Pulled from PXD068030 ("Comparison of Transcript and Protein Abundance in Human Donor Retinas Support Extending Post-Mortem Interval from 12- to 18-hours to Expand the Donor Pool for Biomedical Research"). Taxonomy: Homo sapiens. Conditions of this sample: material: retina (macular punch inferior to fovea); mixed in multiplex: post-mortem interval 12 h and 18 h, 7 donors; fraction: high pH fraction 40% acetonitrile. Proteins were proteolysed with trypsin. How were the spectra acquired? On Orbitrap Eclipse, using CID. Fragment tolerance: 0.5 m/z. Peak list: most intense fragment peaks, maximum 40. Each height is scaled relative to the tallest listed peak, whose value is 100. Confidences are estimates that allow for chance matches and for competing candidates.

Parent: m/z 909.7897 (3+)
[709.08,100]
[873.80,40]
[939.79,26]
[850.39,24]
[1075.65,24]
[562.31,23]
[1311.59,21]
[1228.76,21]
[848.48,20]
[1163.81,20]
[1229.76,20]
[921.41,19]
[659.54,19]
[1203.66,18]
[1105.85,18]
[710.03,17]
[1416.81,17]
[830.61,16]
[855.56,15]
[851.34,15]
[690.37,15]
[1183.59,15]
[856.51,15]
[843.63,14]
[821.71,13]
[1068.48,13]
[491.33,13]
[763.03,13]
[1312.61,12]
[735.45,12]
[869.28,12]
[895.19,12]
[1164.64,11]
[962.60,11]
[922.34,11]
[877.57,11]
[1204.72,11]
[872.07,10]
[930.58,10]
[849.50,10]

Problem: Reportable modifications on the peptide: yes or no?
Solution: Yes, this peptide carries a TMTpro tag on the N-terminus, carbamidomethylation on C14 and carbamidomethylation on C16.

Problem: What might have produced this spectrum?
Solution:
1) (+304.21)-WLMINIQNVQDFAC(+57.02)QC(+57.02)LNR, 0.99

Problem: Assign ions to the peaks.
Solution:
ion	m/z
b9^2	709.08
b13^2	939.79
y6	850.39
b6	1075.65
y4	562.31
y10	1311.59
b4	848.48
b16^2	1163.81
y7	921.41
b8^2	659.54
b7	1203.66
b9	1416.81
b11^2 or b4-18	830.61
y6 iso1	851.34
y5	690.37
y9	1183.59
b11-18^2	821.71
y8	1068.48
b1	491.33
y12^2	763.03
y10 iso1	1312.61
b3	735.45
b12-18^2	895.19
b5	962.60
y7 iso1	922.34
b7 iso1	1204.72
b13-18^2	930.58
b4 iso1	849.50

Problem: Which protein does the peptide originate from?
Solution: UBX domain-containing protein 7 (UBXN7, O94888), residues 167 to 185.

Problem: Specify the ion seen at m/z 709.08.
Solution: The identity of the m/z 709.08 peak is b9^2: the first 9 residues (WLMINIQNV), charge 2+.

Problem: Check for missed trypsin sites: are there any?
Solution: No site was missed.